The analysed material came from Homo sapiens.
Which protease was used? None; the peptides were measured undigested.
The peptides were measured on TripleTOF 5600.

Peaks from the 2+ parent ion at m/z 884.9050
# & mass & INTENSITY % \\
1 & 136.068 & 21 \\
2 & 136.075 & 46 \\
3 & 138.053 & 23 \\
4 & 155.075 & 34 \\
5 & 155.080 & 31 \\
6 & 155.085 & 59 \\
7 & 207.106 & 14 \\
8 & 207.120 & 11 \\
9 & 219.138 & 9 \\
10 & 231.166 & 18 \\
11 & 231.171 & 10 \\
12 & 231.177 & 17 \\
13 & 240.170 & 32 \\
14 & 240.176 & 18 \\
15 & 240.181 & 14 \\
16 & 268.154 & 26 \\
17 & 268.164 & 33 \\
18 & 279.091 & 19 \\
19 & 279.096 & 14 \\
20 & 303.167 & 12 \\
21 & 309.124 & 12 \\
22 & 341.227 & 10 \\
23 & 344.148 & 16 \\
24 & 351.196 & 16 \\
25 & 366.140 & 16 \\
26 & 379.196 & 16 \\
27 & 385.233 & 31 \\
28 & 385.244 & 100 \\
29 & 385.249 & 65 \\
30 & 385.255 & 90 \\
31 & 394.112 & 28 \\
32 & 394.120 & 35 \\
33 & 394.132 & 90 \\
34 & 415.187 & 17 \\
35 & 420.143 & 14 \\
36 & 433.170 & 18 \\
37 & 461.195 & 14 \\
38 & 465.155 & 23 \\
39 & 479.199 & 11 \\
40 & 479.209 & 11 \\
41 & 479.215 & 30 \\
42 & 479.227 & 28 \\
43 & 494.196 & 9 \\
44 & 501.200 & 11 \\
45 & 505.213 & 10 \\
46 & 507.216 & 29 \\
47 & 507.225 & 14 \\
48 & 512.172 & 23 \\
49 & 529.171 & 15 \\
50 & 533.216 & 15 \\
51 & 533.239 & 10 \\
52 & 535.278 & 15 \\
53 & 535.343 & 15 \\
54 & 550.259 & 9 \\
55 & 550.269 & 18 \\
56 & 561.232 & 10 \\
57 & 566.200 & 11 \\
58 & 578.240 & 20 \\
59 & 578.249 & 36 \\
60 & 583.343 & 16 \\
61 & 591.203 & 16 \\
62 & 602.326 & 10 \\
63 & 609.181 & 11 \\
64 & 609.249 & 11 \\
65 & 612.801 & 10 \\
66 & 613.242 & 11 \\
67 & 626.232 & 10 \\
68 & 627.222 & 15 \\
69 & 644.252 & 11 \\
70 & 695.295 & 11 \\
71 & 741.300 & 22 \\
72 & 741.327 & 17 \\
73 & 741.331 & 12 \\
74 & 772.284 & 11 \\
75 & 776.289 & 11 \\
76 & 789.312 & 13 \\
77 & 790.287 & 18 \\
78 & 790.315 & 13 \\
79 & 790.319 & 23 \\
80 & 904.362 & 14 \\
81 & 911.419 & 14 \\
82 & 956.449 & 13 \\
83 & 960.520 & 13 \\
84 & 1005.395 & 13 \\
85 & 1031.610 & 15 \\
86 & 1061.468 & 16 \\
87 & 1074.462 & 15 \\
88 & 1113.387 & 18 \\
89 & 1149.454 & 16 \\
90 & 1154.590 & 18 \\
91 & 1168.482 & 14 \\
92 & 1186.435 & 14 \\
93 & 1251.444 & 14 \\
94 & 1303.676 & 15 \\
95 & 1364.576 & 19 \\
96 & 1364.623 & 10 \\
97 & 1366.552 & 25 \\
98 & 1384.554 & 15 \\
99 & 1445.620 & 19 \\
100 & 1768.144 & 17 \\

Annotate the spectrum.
{"136.08": "Y immonium", "231.17": "y2", "279.10": "b2", "385.24": "y4", "394.12": "b3", "479.22": "a4", "507.22": "b4", "578.25": "b5", "583.34": "y6", "741.30": "b6", "1186.44": "b10", "1366.55": "b12-H2O", "1384.55": "b12"}

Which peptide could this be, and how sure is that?
YDDIAYSEDNPTPGIV
Match confidence: 99%

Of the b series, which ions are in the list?
b2, b3, b4, b5, b6, b10 and b12.

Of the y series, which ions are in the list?
y2, y4 and y6.

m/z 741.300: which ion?
Assignment for m/z 741.300: b6, i.e. the first 6 residues (YDDIAY), charge 1+.